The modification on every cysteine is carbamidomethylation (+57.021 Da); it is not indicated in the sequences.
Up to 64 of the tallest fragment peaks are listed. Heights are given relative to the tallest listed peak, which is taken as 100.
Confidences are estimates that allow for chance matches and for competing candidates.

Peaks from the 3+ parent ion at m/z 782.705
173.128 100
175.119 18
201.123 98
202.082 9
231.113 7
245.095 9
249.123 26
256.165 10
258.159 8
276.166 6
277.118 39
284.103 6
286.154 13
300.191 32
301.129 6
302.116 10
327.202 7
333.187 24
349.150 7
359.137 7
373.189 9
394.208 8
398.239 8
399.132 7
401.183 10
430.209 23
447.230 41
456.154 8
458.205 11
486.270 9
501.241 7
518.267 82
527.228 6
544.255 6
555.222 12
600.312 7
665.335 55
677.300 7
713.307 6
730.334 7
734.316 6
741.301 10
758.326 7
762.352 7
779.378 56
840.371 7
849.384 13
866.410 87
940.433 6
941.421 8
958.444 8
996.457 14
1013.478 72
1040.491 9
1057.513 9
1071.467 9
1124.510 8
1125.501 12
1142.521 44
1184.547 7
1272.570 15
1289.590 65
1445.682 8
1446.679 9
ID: TVVWNGPM[Oxidation]GVFEFSNFANGTR
Estimated confidence: very high
Modifications: oxidation on M8
Share of listed intensity explained: 85%
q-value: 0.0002
Protein match: Phosphoglycerate kinase (pgk, A3DBQ0)
Residues: 316-336
Taxon: Acetivibrio thermocellus
Measured neutral mass: 2345.093 Da
Order taken from the database: T1-V2, G6-M8
Interpreted peaks:
173.128 100 a2
175.119 18 y1
201.123 98 b2
202.082 9 int. SN
231.113 7 ?
245.095 9 int. PM[Oxidation]
249.123 26 int. FE-CO
256.165 10 ?
258.159 8 int. VW-CO
276.166 6 y2
277.118 39 int. FE
284.103 6 ?
286.154 13 int. VW
300.191 32 b3
301.129 6 int. WN
302.116 10 int. GPM[Oxidation]
327.202 7 ?
333.187 24 y3
349.150 7 int. FSN
359.137 7 int. GPM[Oxidation]G
373.189 9 ?
394.208 8 ?
398.239 8 ?
399.132 7 ?
401.183 10 int. PM[Oxidation]GV
430.209 23 ?
447.230 41 y4
456.154 8 ?
458.205 11 ?
486.270 9 b4
501.241 7 y5-NH3
518.267 82 y5
527.228 6 ?
544.255 6 ?
555.222 12 ?
600.312 7 b5
665.335 55 y6
677.300 7 int. PM[Oxidation]GVFE
713.307 6 ?
730.334 7 ?
734.316 6 ?
741.301 10 ?
758.326 7 ?
762.352 7 y7-NH3
779.378 56 y7
840.371 7 ?
849.384 13 y8-NH3
866.410 87 y8
940.433 6 b9-H2O
941.421 8 b9-NH3
958.444 8 b9
996.457 14 y9-NH3
1013.478 72 y9
1040.491 9 b10-NH3
1057.513 9 b10
1071.467 9 ?
1124.510 8 y10-H2O
1125.501 12 y10-NH3
1142.521 44 y10
1184.547 7 ?
1272.570 15 y11-NH3
1289.590 65 y11
1445.682 8 y13
1446.679 9 y13 13C
Probably mixed in: AALAALEGPQEIIDEM[Oxidation]SAEFVK/3 at m/z 783.40, with b3 = 256.165 | b4 = 327.202 | b5 = 398.239 | y9 = 1071.467 | y10 = 1184.547

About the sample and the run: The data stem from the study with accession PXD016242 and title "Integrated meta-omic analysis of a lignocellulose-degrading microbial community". Proteolytic enzyme: trypsin. The mass spectrometer used was Q Exactive, with HCD as the fragmentation method.